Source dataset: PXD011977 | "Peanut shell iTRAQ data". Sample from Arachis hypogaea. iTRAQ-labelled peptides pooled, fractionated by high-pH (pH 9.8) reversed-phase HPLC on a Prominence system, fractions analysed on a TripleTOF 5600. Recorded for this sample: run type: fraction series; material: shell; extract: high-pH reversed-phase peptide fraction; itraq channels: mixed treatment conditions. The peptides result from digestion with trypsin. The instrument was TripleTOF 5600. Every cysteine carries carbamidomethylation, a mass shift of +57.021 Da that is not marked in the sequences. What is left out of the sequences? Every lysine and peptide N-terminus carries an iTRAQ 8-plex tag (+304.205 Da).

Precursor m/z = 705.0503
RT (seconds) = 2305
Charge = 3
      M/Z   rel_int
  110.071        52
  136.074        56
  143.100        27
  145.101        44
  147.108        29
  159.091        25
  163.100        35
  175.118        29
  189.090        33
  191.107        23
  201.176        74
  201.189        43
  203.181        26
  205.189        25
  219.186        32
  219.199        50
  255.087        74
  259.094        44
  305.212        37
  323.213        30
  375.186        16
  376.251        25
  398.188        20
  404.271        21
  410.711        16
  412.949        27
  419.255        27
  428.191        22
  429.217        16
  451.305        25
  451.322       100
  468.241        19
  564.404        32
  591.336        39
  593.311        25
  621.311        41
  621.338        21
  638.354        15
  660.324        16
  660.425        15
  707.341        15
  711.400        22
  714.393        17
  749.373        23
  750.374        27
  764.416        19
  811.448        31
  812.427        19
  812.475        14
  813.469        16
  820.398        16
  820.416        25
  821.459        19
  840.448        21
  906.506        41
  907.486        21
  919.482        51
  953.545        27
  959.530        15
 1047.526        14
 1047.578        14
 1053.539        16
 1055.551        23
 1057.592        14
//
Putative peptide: NSDQAVQILEEMK - 99%
Theoretical neutral mass: 2112.1346 Da
Mass error: -2.6 ppm
Share of listed intensity explained: 22%
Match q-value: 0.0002
Peak labels:
m/z 451.322: y1
m/z 919.482: b6
m/z 621.311: b3
m/z 305.212: whole tag
m/z 953.545: y5
m/z 419.255: b1
m/z 820.416: b5
m/z 593.311: a3
m/z 749.373: b4
m/z 711.400: y3
m/z 840.448: y4
m/z 1047.526: b7